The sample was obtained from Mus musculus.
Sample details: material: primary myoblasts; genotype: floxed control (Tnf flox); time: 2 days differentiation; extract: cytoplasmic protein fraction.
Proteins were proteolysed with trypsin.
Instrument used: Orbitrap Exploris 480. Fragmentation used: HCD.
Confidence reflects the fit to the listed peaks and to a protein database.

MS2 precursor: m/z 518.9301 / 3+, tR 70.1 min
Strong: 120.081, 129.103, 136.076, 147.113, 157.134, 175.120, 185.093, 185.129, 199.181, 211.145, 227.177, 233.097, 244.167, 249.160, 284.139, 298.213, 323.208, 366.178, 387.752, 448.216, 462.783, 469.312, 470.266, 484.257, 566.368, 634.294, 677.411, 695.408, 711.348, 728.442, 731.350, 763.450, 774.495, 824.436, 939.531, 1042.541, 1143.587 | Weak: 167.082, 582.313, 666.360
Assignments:
  175.120 y1 +R
  448.216 y4 +SAD
  634.294 y5 +W
  731.350 y6 +P
  366.178 y6++
  582.313 b5
  711.348 b6 +E
  824.436 b7 +L
  484.257 int. LPWS
Top candidate: VHMTLELPWSADR, probability 0.99
Modified residues: none
Explained intensity: 32%
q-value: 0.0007
Order taken from the database: V1-L5, S10-D12